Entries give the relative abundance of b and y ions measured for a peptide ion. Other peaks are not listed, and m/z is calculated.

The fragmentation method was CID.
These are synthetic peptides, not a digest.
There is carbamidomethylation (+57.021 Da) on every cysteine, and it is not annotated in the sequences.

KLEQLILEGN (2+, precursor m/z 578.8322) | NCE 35
mass=725.456 | ab=999 | annotation=b_6; mass=432.209 | ab=529 | annotation=y_4; mass=838.540 | ab=528 | annotation=b_7; mass=967.582 | ab=405 | annotation=b_8; mass=612.372 | ab=239 | annotation=b_5; mass=484.295 | ab=199 | annotation=b_8++; mass=545.293 | ab=164 | annotation=y_5; mass=319.125 | ab=125 | annotation=y_3;
mass=1024.604 | ab=124 | annotation=b_9; mass=499.287 | ab=93 | annotation=b_4; mass=512.805 | ab=88 | annotation=b_9++; mass=190.082 | ab=75 | annotation=y_2; mass=371.229 | ab=73 | annotation=b_3; mass=658.377 | ab=59 | annotation=y_6; mass=786.436 | ab=52 | annotation=y_7; mass=419.773 | ab=29 | annotation=b_7++;
mass=915.478 | ab=22 | annotation=y_8; mass=242.186 | ab=16 | annotation=b_2; mass=363.231 | ab=7 | annotation=b_6++; mass=1028.562 | ab=5 | annotation=y_9

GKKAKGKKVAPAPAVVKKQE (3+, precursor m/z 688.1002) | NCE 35
mass=582.882 | ab=999 | annotation=b_12++; mass=898.536 | ab=580 | annotation=y_8; mass=498.837 | ab=497 | annotation=b_10++; mass=875.041 | ab=448 | annotation=y_17++; mass=449.771 | ab=429 | annotation=y_8++; mass=996.668 | ab=421 | annotation=b_10; mass=533.816 | ab=404 | annotation=y_10++; mass=775.475 | ab=399 | annotation=y_15++;
mass=894.091 | ab=391 | annotation=b_18++; mass=830.043 | ab=279 | annotation=b_17++; mass=1066.625 | ab=261 | annotation=y_10; mass=839.522 | ab=253 | annotation=y_16++; mass=765.996 | ab=242 | annotation=b_16++; mass=939.088 | ab=242 | annotation=y_18++; mass=631.377 | ab=167 | annotation=y_5; mass=631.409 | ab=167 | annotation=b_13++;
mass=666.927 | ab=141 | annotation=b_14++; mass=569.335 | ab=132 | annotation=y_11++; mass=716.462 | ab=126 | annotation=b_15++; mass=925.631 | ab=126 | annotation=b_9; mass=513.351 | ab=114 | annotation=b_5; mass=404.214 | ab=109 | annotation=y_3; mass=532.309 | ab=108 | annotation=y_4; mass=1164.758 | ab=106 | annotation=b_12;
mass=385.256 | ab=105 | annotation=b_4; mass=801.483 | ab=95 | annotation=y_7; mass=463.319 | ab=88 | annotation=b_9++; mass=730.446 | ab=76 | annotation=y_6; mass=570.372 | ab=62 | annotation=b_6; mass=698.467 | ab=61 | annotation=b_7; mass=969.573 | ab=60 | annotation=y_9; mass=1137.663 | ab=59 | annotation=y_11;
mass=413.785 | ab=44 | annotation=b_8++; mass=547.364 | ab=43 | annotation=b_11++; mass=485.290 | ab=35 | annotation=y_9++; mass=826.562 | ab=32 | annotation=b_8; mass=257.179 | ab=30 | annotation=b_5++; mass=1236.731 | ab=28 | annotation=y_12; mass=314.219 | ab=27 | annotation=b_3; mass=276.119 | ab=26 | annotation=y_2;
mass=746.964 | ab=16 | annotation=y_14++; mass=349.737 | ab=8 | annotation=b_7++; mass=1431.916 | ab=8 | annotation=b_15; mass=365.727 | ab=5 | annotation=y_6++; mass=193.132 | ab=4 | annotation=b_4++; mass=316.192 | ab=4 | annotation=y_5++; mass=682.917 | ab=3 | annotation=y_13++

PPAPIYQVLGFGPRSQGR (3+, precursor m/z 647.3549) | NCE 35
mass=837.957 | ab=999 | annotation=y_15++; mass=922.002 | ab=607 | annotation=y_17++; mass=873.476 | ab=365 | annotation=y_16++; mass=732.889 | ab=320 | annotation=y_13++; mass=866.477 | ab=91 | annotation=b_8; mass=789.431 | ab=90 | annotation=y_14++; mass=266.150 | ab=56 | annotation=b_3; mass=481.252 | ab=48 | annotation=y_9++;
mass=537.794 | ab=42 | annotation=y_10++; mass=587.328 | ab=39 | annotation=y_11++; mass=639.350 | ab=35 | annotation=b_6; mass=747.417 | ab=30 | annotation=b_14++; mass=651.357 | ab=27 | annotation=y_12++; mass=767.409 | ab=22 | annotation=b_7; mass=883.473 | ab=22 | annotation=b_17++; mass=476.287 | ab=20 | annotation=b_5;
mass=790.933 | ab=19 | annotation=b_15++; mass=195.113 | ab=18 | annotation=b_2; mass=379.207 | ab=17 | annotation=y_7++; mass=447.231 | ab=14 | annotation=y_4; mass=1036.583 | ab=13 | annotation=b_10; mass=603.332 | ab=13 | annotation=y_5; mass=979.561 | ab=7 | annotation=b_9; mass=757.406 | ab=6 | annotation=y_7;
mass=363.203 | ab=6 | annotation=b_4; mass=350.696 | ab=6 | annotation=y_6++; mass=452.741 | ab=6 | annotation=y_8++; mass=904.475 | ab=6 | annotation=y_8; mass=854.962 | ab=5 | annotation=b_16++; mass=700.385 | ab=5 | annotation=y_6; mass=1074.580 | ab=4 | annotation=y_10; mass=961.496 | ab=4 | annotation=y_9;
mass=360.199 | ab=4 | annotation=y_3; mass=1183.651 | ab=2 | annotation=b_11; mass=1708.917 | ab=1 | annotation=b_16; mass=1240.672 | ab=1 | annotation=b_12; mass=1173.649 | ab=1 | annotation=y_11

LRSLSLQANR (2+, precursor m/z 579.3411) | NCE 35
mass=888.490 | ab=999 | annotation=y_8; mass=983.563 | ab=432 | annotation=b_9; mass=688.374 | ab=373 | annotation=y_6; mass=798.483 | ab=352 | annotation=b_7; mass=801.458 | ab=250 | annotation=y_7; mass=869.520 | ab=242 | annotation=b_8; mass=670.425 | ab=210 | annotation=b_6; mass=557.341 | ab=172 | annotation=b_5;
mass=601.342 | ab=170 | annotation=y_5; mass=488.258 | ab=165 | annotation=y_4; mass=270.192 | ab=164 | annotation=b_2; mass=522.799 | ab=120 | annotation=y_9++; mass=175.119 | ab=97 | annotation=y_1; mass=360.199 | ab=96 | annotation=y_3; mass=470.309 | ab=92 | annotation=b_4; mass=357.224 | ab=56 | annotation=b_3;
mass=435.264 | ab=56 | annotation=b_8++; mass=289.162 | ab=41 | annotation=y_2; mass=399.745 | ab=19 | annotation=b_7++; mass=335.716 | ab=10 | annotation=b_6++; mass=444.749 | ab=9 | annotation=y_8++; mass=279.174 | ab=8 | annotation=b_5++; mass=401.233 | ab=7 | annotation=y_7++; mass=301.174 | ab=4 | annotation=y_5++;
mass=1044.591 | ab=2 | annotation=y_9; mass=344.690 | ab=1 | annotation=y_6++

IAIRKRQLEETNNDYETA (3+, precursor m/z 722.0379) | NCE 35
mass=987.506 | ab=999 | annotation=b_16++; mass=841.453 | ab=427 | annotation=b_14++; mass=922.984 | ab=383 | annotation=b_15++; mass=783.939 | ab=45 | annotation=b_13++; mass=979.652 | ab=38 | annotation=b_8; mass=619.372 | ab=32 | annotation=b_10++; mass=554.851 | ab=22 | annotation=b_9++; mass=1038.029 | ab=18 | annotation=b_17++;
mass=726.918 | ab=15 | annotation=b_12++; mass=669.896 | ab=12 | annotation=b_11++; mass=483.209 | ab=9 | annotation=y_4; mass=320.145 | ab=6 | annotation=y_3; mass=927.369 | ab=5 | annotation=y_8; mass=866.568 | ab=5 | annotation=b_7; mass=598.235 | ab=4 | annotation=y_5; mass=490.330 | ab=4 | annotation=b_8++;
mass=582.409 | ab=4 | annotation=b_5; mass=738.510 | ab=3 | annotation=b_6; mass=855.900 | ab=2 | annotation=y_14++; mass=1056.412 | ab=2 | annotation=y_9; mass=933.951 | ab=2 | annotation=y_15++; mass=712.278 | ab=2 | annotation=y_6; mass=433.788 | ab=2 | annotation=b_7++; mass=826.321 | ab=2 | annotation=y_7;
mass=369.758 | ab=2 | annotation=b_6++; mass=454.314 | ab=2 | annotation=b_4; mass=1026.011 | ab=1 | annotation=y_17++; mass=1108.695 | ab=1 | annotation=b_9; mass=298.213 | ab=1 | annotation=b_3; mass=1237.738 | ab=1 | annotation=b_10; mass=1185.454 | ab=1 | annotation=y_10; mass=1298.538 | ab=1 | annotation=y_11

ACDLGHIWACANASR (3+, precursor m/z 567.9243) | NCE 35
mass=735.849 | ab=999 | annotation=y_13++; mass=678.299 | ab=284 | annotation=y_6; mass=678.336 | ab=284 | annotation=y_12++; mass=621.793 | ab=140 | annotation=y_11++; mass=518.268 | ab=130 | annotation=y_5; mass=749.336 | ab=126 | annotation=y_7; mass=447.231 | ab=120 | annotation=y_4; mass=512.737 | ab=100 | annotation=b_9++;
mass=592.752 | ab=95 | annotation=b_10++; mass=593.283 | ab=95 | annotation=y_10++; mass=477.219 | ab=79 | annotation=b_8++; mass=628.271 | ab=77 | annotation=b_11++; mass=232.075 | ab=74 | annotation=b_2; mass=339.653 | ab=60 | annotation=y_6++; mass=935.415 | ab=47 | annotation=y_8; mass=347.102 | ab=41 | annotation=b_3;
mass=1024.467 | ab=41 | annotation=b_9; mass=767.350 | ab=40 | annotation=b_7; mass=375.172 | ab=39 | annotation=y_7++; mass=953.430 | ab=38 | annotation=b_8; mass=468.211 | ab=33 | annotation=y_8++; mass=524.753 | ab=31 | annotation=y_9++; mass=685.292 | ab=29 | annotation=b_12++; mass=333.188 | ab=28 | annotation=y_3;
mass=654.266 | ab=27 | annotation=b_6; mass=460.186 | ab=22 | annotation=b_4; mass=262.151 | ab=18 | annotation=y_2; mass=815.864 | ab=17 | annotation=y_14++; mass=720.811 | ab=17 | annotation=b_13++; mass=1048.499 | ab=13 | annotation=y_9; mass=384.179 | ab=11 | annotation=b_7++; mass=764.327 | ab=9 | annotation=b_14++;
mass=327.637 | ab=7 | annotation=b_6++; mass=517.208 | ab=5 | annotation=b_5; mass=259.638 | ab=4 | annotation=y_5++; mass=1184.498 | ab=3 | annotation=b_10; mass=175.119 | ab=3 | annotation=y_1; mass=1185.558 | ab=2 | annotation=y_10; mass=224.119 | ab=1 | annotation=y_4++; mass=1255.535 | ab=1 | annotation=b_11;
mass=167.098 | ab=1 | annotation=y_3++; mass=1242.580 | ab=1 | annotation=y_11

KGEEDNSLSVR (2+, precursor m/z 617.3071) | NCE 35
mass=1105.512 | ab=999 | annotation=y_10; mass=561.336 | ab=889 | annotation=y_5; mass=675.378 | ab=677 | annotation=y_6; mass=559.236 | ab=531 | annotation=b_5; mass=790.405 | ab=299 | annotation=y_7; mass=919.448 | ab=230 | annotation=y_8; mass=553.260 | ab=210 | annotation=y_10++; mass=361.219 | ab=209 | annotation=y_3;
mass=1048.491 | ab=178 | annotation=y_9; mass=1059.495 | ab=166 | annotation=b_10; mass=474.303 | ab=133 | annotation=y_4; mass=315.166 | ab=87 | annotation=b_3; mass=960.427 | ab=69 | annotation=b_9; mass=873.395 | ab=69 | annotation=b_8; mass=530.251 | ab=67 | annotation=b_10++; mass=444.209 | ab=64 | annotation=b_4;
mass=274.187 | ab=58 | annotation=y_2; mass=460.228 | ab=50 | annotation=y_8++; mass=175.119 | ab=46 | annotation=y_1; mass=760.311 | ab=44 | annotation=b_7; mass=673.279 | ab=39 | annotation=b_6; mass=437.201 | ab=34 | annotation=b_8++; mass=280.122 | ab=29 | annotation=b_5++; mass=186.124 | ab=26 | annotation=b_2;
mass=281.171 | ab=12 | annotation=y_5++; mass=338.193 | ab=9 | annotation=y_6++; mass=337.143 | ab=5 | annotation=b_6++

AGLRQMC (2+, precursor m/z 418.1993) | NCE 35
mass=657.350 | ab=999 | annotation=b_6; mass=179.048 | ab=487 | annotation=y_1; mass=594.249 | ab=198 | annotation=y_4; mass=382.681 | ab=180 | annotation=y_6++; mass=526.310 | ab=144 | annotation=b_5; mass=354.170 | ab=135 | annotation=y_5++; mass=310.089 | ab=123 | annotation=y_2; mass=398.251 | ab=84 | annotation=b_4;
mass=707.333 | ab=74 | annotation=y_5; mass=242.150 | ab=55 | annotation=b_3; mass=129.066 | ab=38 | annotation=b_2; mass=329.179 | ab=31 | annotation=b_6++; mass=438.148 | ab=27 | annotation=y_3; mass=764.354 | ab=24 | annotation=y_6; mass=297.628 | ab=6 | annotation=y_4++

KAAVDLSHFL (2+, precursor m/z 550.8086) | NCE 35
mass=485.261 | ab=999 | annotation=b_9++; mass=485.272 | ab=999 | annotation=b_5; mass=411.727 | ab=552 | annotation=b_8++; mass=822.447 | ab=388 | annotation=b_8; mass=972.515 | ab=196 | annotation=y_9; mass=279.170 | ab=166 | annotation=y_2; mass=731.372 | ab=142 | annotation=y_6; mass=901.478 | ab=137 | annotation=y_8;
mass=616.345 | ab=113 | annotation=y_5; mass=685.388 | ab=105 | annotation=b_7; mass=416.229 | ab=76 | annotation=y_3; mass=503.261 | ab=73 | annotation=y_4; mass=370.245 | ab=62 | annotation=b_4; mass=598.356 | ab=59 | annotation=b_6; mass=830.441 | ab=58 | annotation=y_7; mass=200.139 | ab=18 | annotation=b_2;
mass=969.515 | ab=12 | annotation=b_9; mass=271.176 | ab=12 | annotation=b_3; mass=243.140 | ab=6 | annotation=b_5++; mass=343.198 | ab=4 | annotation=b_7++; mass=451.243 | ab=3 | annotation=y_8++; mass=366.190 | ab=2 | annotation=y_6++; mass=415.724 | ab=2 | annotation=y_7++